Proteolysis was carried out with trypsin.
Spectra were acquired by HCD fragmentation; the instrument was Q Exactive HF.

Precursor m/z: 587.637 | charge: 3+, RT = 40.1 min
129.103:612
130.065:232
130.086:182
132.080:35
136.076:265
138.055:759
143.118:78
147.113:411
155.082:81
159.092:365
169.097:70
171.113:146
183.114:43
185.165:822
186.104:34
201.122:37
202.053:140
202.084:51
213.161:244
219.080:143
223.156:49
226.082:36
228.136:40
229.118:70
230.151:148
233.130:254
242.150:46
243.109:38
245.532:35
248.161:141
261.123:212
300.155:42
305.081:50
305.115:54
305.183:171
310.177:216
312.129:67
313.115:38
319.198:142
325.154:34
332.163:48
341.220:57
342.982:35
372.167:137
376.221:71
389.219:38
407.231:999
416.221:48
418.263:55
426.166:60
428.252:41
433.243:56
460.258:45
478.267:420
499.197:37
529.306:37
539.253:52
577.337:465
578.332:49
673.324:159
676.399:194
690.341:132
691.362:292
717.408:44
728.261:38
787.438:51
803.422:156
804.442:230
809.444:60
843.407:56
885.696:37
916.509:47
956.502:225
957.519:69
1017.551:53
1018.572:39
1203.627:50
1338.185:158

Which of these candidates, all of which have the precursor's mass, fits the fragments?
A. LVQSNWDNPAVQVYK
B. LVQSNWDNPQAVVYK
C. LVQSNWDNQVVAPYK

The answer is LVQSNWDNQVVAPYK, option C. Matches among the b and y ions: 6 for A, 6 for B and 10 for C.

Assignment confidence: 99%
Fragment matches: y1 = 147.113 | y2 = 310.177 | y3 = 407.231 | y4 = 478.267 | y5 = 577.337 | y6 = 676.399 | b2 = 213.161 | b3 = 341.220 | b4 = 428.252 | b7 = 843.407 | y1-18 = 129.103 | y1-17 = 130.086 | y3-18 = 389.219 | y4-18 = 460.258 | y7-17 = 787.438 | a2 = 185.165 | internal VA-28 = 143.118 | internal AP = 169.097 | internal VA = 171.113 | internal SN = 202.084 | internal VQ = 228.136 | internal PY-28 = 233.130 | internal NQ = 243.109 | internal PY = 261.123 | internal APY = 332.163 | imm(Y) = 136.076 | imm(W) = 159.092